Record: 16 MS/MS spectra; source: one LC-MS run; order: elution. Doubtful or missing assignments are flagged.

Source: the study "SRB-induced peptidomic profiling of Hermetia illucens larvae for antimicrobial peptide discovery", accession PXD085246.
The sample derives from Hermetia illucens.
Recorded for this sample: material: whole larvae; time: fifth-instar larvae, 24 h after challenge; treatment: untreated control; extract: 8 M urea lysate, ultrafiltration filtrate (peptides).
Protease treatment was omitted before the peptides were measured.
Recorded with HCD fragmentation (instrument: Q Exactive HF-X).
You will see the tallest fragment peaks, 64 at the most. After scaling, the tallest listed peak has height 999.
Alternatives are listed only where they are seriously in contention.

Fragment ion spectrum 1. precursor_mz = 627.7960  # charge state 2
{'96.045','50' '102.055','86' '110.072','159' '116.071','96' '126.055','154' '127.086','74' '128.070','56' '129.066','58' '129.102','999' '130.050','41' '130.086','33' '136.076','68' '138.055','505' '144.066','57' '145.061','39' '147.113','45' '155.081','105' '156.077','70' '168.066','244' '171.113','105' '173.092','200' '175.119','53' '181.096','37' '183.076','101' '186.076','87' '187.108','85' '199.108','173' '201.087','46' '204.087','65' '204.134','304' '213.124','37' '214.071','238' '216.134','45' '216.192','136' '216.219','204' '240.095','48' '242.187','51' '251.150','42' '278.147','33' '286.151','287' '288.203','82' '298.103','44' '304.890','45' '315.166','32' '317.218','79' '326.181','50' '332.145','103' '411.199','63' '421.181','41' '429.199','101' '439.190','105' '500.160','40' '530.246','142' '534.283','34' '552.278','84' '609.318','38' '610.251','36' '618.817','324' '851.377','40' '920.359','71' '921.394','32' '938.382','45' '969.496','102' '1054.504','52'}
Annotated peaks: y2 +KG 204.134; y3 +I 317.218; y5 +YE 609.318; y9 1054.504; b2 +EA 201.087; b8 938.382; y2-NH3 187.108; b2-H2O 183.076; b3-H2O 298.103; b5-H2O 500.160; b8-H2O 920.359; a1 102.055; a2 173.092; immonium Y 136.076
ID: EADDSKYEIKG
Reliability: fair

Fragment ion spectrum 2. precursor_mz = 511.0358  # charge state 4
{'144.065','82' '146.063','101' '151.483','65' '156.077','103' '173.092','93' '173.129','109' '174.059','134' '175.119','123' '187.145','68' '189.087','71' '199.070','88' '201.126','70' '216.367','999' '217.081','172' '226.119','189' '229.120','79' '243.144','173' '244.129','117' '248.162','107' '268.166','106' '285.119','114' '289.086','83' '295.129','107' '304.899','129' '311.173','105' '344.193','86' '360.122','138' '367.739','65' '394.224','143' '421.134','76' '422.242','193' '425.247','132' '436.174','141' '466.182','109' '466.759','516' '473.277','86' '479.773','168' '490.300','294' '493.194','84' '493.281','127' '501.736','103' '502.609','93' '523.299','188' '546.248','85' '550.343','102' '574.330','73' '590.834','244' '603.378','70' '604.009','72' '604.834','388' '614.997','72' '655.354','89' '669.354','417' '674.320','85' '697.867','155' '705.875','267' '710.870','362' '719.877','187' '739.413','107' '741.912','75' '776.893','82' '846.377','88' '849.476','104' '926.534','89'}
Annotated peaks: y2 +TK 248.162; y4 +NK 490.300; b7++ 466.759; b8++ +L 523.299; b9++ +Y 604.834; b10++ +E 669.354; b11++ +T 719.877; y4-NH3 473.277; b11-H2O++ 710.870; int NKT 344.193
ID: FKQRRTDLYETINKTK
Reliability: good
Intensity explained: 28%

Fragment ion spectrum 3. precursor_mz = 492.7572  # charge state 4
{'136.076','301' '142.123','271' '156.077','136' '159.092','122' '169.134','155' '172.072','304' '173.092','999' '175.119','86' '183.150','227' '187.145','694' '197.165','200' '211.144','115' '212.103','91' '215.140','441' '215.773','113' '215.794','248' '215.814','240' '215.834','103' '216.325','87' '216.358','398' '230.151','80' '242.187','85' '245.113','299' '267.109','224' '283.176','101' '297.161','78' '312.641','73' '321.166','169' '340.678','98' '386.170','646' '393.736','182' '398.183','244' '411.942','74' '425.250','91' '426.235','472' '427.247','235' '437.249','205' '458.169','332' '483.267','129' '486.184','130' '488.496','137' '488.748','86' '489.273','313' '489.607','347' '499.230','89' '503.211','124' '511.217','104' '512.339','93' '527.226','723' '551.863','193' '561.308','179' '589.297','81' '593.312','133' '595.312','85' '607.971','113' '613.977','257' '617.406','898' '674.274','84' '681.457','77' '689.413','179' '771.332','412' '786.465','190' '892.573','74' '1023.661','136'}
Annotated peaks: y5 689.413; y6 +P 786.465; y6++ 393.736; y7++ +S 437.249; y12+++ 489.273; y16+++ 613.977; b5 503.211; b5-NH3 486.184; precursor-NH3++++ 488.496; immonium W 159.092; precursor-NH3++++ 13C 488.748; y12+++ 13C 489.607
ID: KGSDDIRAHDSPKIRSW
Reliability: good
Intensity explained: 16%

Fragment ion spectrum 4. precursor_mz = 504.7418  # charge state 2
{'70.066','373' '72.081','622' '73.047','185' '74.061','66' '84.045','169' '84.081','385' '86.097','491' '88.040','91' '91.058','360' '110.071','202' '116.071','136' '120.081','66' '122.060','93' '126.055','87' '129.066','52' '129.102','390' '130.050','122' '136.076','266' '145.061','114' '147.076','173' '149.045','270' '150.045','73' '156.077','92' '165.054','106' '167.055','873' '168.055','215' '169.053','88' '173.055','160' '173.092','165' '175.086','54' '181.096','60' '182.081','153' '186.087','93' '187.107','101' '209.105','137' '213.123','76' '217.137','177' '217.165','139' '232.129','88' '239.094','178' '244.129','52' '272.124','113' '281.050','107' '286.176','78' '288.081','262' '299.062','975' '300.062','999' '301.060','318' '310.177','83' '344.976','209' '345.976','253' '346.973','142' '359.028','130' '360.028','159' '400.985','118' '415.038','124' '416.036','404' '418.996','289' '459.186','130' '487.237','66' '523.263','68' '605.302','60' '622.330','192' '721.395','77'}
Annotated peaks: y1 +Y 182.081; y4 +RGQ 523.263; y5 +V 622.330; y6 +V 721.395; b2 +DG 173.055; b3 +D 288.081; y5-NH3 605.302; a1 88.040; a2 145.061; immonium V 72.081; immonium Q-NH3 84.045; immonium Y 136.076
ID: DGDVVRGQY
Reliability: good
Intensity explained: 17%

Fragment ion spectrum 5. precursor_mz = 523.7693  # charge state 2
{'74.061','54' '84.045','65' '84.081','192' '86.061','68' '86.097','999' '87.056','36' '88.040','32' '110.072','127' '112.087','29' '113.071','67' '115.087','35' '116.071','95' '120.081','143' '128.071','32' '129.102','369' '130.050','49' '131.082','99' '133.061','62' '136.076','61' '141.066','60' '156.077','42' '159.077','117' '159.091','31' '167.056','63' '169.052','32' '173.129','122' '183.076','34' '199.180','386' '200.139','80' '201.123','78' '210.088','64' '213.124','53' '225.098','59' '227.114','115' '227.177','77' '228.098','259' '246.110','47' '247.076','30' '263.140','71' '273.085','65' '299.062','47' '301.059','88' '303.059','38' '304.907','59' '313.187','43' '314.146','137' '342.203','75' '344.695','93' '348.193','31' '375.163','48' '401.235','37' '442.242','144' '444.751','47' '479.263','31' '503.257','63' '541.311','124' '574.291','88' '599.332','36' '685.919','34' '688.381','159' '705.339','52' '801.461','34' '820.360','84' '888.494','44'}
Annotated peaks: y1 +N 133.061; y4 +QGG 375.163; y5 +K 503.257; y6 +A 574.291; y7 +M 705.339; y8 +D 820.360; b2 +LL 227.177; b3 +D 342.203; a2 199.180; immonium Q-NH3 84.045; immonium K-NH3 84.081; immonium L/I 86.097; immonium N 87.056; immonium D 88.040
ID: LLDMAKQGGN
Reliability: good
Intensity explained: 37%

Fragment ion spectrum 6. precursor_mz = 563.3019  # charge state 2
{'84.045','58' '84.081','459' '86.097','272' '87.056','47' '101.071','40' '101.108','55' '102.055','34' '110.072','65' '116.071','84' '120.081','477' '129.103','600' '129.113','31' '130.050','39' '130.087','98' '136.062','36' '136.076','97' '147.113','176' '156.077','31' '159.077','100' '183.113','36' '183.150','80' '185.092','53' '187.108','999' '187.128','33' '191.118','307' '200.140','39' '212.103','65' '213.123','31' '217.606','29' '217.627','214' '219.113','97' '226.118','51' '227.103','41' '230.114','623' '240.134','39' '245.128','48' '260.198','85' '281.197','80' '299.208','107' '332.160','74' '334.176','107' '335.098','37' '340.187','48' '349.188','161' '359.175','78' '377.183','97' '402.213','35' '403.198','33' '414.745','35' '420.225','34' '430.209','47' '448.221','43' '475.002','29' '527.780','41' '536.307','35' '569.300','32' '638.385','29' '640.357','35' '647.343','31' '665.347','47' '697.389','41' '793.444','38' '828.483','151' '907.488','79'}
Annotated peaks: y1 +K 147.113; y2 +L 260.198; y4 +EF 536.307; y5 +E 665.347; y6 +K 793.444; y7 +N 907.488; y8++ +F 527.780; b2 +AF 219.113; y1-H2O 129.103; y1-NH3 130.087; y5-H2O 647.343; a2 191.118; immonium E-H2O 84.045; immonium K-NH3 84.081; immonium L/I 86.097; immonium N 87.056; immonium K 101.108; immonium E 102.055; immonium F 120.081
ID: AFNKEEFLK
Reliability: firm
Intensity explained: 42%

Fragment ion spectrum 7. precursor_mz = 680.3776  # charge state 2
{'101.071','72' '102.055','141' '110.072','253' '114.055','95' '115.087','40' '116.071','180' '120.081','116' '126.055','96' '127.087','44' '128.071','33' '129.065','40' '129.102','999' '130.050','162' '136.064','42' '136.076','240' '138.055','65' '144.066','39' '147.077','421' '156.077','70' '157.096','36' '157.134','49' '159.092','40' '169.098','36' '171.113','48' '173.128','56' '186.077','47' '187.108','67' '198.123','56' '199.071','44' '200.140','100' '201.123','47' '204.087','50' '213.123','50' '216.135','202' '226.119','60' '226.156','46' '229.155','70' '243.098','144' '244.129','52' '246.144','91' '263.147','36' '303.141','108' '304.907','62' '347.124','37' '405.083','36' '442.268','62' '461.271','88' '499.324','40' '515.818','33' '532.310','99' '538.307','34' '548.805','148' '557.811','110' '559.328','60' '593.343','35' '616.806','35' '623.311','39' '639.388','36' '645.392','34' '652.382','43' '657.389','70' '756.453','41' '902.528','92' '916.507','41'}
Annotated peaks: y1 +Q 147.077; y2 +V 246.144; y4 +KS 461.271; y5 +A 532.310; y6 +L 645.392; y9 +GSL 902.528; y10++ +K 515.818; y11++ +S 559.328; b1 +(ac)-A 114.055; b2 +E 243.098; b11++ 557.811; y1-H2O 129.065; y1-NH3 130.050; b11-H2O++ 548.805; immonium Q 101.071; immonium E 102.055
ID: (ac)-AESKGSLLAKSVQ
Reliability: firm
Intensity explained: 31%

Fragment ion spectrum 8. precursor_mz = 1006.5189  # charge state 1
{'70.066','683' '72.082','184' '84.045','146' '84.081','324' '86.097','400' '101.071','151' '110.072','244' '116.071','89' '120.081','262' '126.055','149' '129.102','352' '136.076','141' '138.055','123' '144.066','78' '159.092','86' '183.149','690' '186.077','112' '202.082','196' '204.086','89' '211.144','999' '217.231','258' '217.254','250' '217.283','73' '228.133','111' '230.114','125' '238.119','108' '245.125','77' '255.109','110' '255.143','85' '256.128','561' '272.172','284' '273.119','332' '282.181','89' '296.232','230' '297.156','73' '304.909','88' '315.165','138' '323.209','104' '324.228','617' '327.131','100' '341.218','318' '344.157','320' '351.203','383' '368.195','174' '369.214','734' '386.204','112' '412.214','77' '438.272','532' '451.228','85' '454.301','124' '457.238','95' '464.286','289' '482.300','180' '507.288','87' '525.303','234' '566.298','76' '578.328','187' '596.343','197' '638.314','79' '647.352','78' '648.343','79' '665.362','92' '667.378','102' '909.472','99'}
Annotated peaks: y6 638.314; b3 +SAP 256.128; b4 +I 369.214; b5 +I 482.300; b6 +N 596.343; b5-H2O 464.286; b6-H2O 578.328; b7-H2O 665.362; a3 228.133; a4 341.218; a5 454.301; int SAA 230.114; int NSA-H2O 255.109; int NSA 273.119; int API 282.181; int INS-H2O 297.156; int INS 315.165; int PII 324.228; int NSAA 344.157; int INSA 386.204; int PIIN 438.272; int PIINS 525.303; immonium P 70.066; immonium L/I 86.097; immonium Y 136.076
ID: SAPIINSAAY
Reliability: tentative
Not ruled out: SAPLINSAAY, tentative
Leucine and isoleucine cannot be told apart here.

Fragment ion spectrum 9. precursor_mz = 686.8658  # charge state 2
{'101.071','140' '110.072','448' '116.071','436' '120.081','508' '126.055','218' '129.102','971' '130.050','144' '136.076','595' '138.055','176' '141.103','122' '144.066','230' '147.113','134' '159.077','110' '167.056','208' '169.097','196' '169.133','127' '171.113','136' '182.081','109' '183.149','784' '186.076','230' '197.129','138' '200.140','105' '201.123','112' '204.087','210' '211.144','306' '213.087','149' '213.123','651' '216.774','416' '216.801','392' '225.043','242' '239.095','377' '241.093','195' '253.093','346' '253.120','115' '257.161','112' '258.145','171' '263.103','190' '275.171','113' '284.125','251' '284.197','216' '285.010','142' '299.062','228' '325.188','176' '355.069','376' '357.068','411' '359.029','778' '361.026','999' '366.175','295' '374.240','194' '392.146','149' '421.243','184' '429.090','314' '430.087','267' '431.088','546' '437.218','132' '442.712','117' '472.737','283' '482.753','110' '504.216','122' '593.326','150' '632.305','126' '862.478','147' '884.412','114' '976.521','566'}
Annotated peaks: y1 +K 147.113; y2 +Q 275.171; y3 +V 374.240; y8 862.478; y9 +N 976.521; b3 +ADP 284.125; y1-H2O 129.102; y2-H2O 257.161; y2-NH3 258.145; a2 159.077; immonium Q 101.071; immonium F 120.081
ID: ADPINGFNAVVQK
Reliability: good
Intensity explained: 19%

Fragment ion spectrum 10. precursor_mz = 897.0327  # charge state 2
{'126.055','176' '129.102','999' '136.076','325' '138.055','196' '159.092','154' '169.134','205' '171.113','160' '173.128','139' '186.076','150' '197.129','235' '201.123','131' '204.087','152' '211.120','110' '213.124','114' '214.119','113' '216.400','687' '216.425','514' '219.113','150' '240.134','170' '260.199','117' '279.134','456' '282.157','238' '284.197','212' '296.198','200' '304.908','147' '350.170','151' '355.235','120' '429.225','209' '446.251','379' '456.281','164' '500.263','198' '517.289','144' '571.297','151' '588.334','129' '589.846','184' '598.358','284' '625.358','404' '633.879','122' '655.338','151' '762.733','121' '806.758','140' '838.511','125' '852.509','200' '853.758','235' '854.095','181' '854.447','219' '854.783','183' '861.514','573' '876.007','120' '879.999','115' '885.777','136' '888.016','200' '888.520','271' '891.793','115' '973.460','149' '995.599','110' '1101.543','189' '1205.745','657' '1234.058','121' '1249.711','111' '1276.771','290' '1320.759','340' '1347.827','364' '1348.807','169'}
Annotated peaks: y5 456.281; y7 +AA 598.358; y11 995.599; y13 +PI 1205.745; y14 +A 1276.771; y15 +A 1347.827; b2 +FA 219.113; b4 +AR 446.251; b5 +A 517.289; b6 +A 588.334; b13++ 633.879; b18++ 852.509; b4-NH3 429.225; b5-NH3 500.263; b6-NH3 571.297; b12-NH3++ 589.846; b13-NH3 1249.711; b13-NH3++ 625.358; b14-NH3 1320.759; precursor-H2O++ 888.016; precursor-NH3++ 888.520; int AAP 240.134; int IVA 284.197; int PVV 296.198; int IVAA 355.235
ID: FAARAAPIVAARAAPVVAA
Reliability: firm
Intensity explained: 40%

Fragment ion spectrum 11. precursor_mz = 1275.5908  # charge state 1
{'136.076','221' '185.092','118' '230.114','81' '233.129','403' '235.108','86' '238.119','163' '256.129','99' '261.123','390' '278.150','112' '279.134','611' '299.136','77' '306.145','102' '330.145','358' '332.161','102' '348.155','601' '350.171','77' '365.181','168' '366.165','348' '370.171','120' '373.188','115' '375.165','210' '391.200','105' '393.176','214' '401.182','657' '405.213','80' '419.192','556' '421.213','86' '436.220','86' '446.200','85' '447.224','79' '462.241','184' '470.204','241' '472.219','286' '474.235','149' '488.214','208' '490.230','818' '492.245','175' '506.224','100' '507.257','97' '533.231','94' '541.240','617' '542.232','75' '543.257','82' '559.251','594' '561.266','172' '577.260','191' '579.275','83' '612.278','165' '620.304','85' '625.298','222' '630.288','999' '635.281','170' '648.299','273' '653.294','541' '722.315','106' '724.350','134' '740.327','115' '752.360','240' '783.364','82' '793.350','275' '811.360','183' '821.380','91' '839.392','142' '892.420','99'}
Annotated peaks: y2 +PY 279.134; y3 +S 366.165; b3 +SAP 256.129; b4 +Y 419.192; b5 +S 506.224; b6 +A 577.260; b7 +A 648.299; b8 +Y 811.360; y2-H2O 261.123; y3-H2O 348.155; y4-H2O 447.224; y7-H2O 752.360; y8-H2O 839.392; b6-H2O 559.251; b7-H2O 630.288; b8-H2O 793.350; b9-H2O 892.420; a4 391.200; a7 620.304; a8 783.364; int SAA 230.114; int AAY 306.145; int APY 332.161; int YVS 350.171; int YSAA 393.176; int AAYV 405.213; int PYSAA 490.230; int PYSAAY 653.294; immonium Y 136.076
ID: SAPYSAAYVSPY
Reliability: firm
Intensity explained: 57%

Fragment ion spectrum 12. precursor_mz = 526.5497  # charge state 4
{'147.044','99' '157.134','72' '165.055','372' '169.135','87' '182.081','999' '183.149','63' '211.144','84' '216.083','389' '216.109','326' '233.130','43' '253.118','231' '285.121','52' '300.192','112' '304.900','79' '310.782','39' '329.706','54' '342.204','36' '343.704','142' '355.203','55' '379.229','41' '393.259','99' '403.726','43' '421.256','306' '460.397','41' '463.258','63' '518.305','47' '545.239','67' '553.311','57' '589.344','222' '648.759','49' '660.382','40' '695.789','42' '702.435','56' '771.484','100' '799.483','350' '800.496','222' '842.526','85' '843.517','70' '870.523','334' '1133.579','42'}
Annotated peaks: no assignments
ID: unknown

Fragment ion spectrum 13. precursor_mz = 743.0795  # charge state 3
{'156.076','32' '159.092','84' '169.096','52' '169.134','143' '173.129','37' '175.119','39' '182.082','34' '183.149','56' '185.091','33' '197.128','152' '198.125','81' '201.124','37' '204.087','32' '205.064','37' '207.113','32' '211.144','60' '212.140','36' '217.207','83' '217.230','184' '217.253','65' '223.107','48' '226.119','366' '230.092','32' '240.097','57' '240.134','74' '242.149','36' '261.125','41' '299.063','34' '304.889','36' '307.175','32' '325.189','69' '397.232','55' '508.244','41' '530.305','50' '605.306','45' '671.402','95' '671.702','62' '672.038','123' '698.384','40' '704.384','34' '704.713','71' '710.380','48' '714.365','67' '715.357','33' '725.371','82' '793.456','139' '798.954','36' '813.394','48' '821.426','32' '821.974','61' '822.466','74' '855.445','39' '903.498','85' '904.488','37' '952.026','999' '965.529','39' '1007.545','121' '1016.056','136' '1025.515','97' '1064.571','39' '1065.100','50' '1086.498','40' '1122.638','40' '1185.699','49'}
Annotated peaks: y7 793.456; y7++ 397.232; y11 1185.699; y12++ +R 671.402; y15++ +SVD 821.974; y16++ +Y 903.498; y17++ +P 952.026; y18++ +Q 1016.056; y19++ +P 1064.571; b2 +VP 197.128; b3 +Q 325.189; y18-NH3++ 1007.545; b3-H2O 307.175; a2 169.134; int PQ-CO 198.125; int PQ 226.119; int PY 261.125
ID: VPQPYSVDRPVPVPVERPVP
Reliability: good
Intensity explained: 52%

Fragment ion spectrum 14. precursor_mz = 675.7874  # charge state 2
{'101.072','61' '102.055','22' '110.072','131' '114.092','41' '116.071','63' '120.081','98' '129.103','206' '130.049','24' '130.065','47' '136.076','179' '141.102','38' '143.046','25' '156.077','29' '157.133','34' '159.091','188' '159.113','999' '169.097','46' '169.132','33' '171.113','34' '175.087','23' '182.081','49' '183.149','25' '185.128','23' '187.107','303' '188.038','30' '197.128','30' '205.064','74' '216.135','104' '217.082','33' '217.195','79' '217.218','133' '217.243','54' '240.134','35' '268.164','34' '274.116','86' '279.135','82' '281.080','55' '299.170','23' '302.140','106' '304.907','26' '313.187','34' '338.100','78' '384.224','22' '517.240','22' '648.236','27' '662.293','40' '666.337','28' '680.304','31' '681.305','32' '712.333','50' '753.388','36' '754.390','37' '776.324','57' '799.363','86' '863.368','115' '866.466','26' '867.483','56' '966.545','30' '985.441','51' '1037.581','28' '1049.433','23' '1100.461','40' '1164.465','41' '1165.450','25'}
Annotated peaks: y2 +M(ox)D 281.080; y3 +G 338.100; y5 +YF 648.236; y6 +K 776.324; y7 +S 863.368; y8 +W 1049.433; y9 +D 1164.465; b2 +SV 187.107; b3 +D 302.140; y2-CH4SO 217.082; y6-CH4SO 712.333; y7-CH4SO 799.363; y8-CH4SO 985.441; y9-CH4SO 1100.461; b2-H2O 169.097; a2 159.113; int GM(ox) 205.064; int SK 216.135; int WS 274.116; int DWSK 517.240; immonium F 120.081; immonium Y 136.076; immonium W 159.091
ID: SVDWSKYFGM(ox)D
Reliability: firm
Intensity explained: 61%

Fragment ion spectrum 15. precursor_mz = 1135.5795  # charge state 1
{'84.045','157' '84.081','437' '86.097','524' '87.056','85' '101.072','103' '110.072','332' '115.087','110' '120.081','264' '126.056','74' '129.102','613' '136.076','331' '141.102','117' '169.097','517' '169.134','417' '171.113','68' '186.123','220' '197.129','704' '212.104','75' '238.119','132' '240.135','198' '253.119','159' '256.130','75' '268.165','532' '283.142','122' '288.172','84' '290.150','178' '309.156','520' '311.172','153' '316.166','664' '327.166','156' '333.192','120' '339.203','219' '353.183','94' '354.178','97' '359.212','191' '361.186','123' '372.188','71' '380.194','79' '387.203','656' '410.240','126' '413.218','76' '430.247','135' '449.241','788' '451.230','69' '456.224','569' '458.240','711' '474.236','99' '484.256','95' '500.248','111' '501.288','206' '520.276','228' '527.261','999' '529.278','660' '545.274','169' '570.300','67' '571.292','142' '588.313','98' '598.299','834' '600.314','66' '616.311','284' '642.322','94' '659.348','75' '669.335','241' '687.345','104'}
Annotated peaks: y2 +AY 253.119; y4 +PV 449.241; y5 +A 520.276; b3 +SAP 256.130; b4 +A 327.166; b5 +F 474.236; b6 +A 545.274; b7 +A 616.311; b8 +A 687.345; b6-H2O 527.261; b7-H2O 598.299; b8-H2O 669.335; a7 588.313; a8 659.348; int APA 240.135; int APV 268.165; int AFA 290.150; int AAAP 311.172; int PAF 316.166; int AAPV 339.203; int AFAA 361.186; int APAF 387.203; int PAFAA 458.240; int PAFAAA 529.278; immonium F 120.081; immonium Y 136.076
ID: SAPAFAAAPVAY
Reliability: firm
Intensity explained: 54%

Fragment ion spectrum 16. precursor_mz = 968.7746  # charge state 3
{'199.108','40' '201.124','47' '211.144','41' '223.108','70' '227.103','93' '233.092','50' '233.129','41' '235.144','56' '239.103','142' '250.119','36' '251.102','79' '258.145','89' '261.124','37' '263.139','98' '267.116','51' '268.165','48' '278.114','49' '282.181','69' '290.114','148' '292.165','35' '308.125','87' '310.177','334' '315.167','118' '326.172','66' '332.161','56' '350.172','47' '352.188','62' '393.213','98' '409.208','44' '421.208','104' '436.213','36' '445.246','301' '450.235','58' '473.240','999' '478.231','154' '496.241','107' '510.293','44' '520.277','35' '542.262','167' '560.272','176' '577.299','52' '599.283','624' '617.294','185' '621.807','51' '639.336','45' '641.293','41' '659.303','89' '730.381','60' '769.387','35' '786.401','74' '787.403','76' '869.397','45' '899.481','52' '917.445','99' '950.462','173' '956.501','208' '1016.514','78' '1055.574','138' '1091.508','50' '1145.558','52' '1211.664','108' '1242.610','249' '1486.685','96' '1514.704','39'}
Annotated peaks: no assignments
ID: unidentified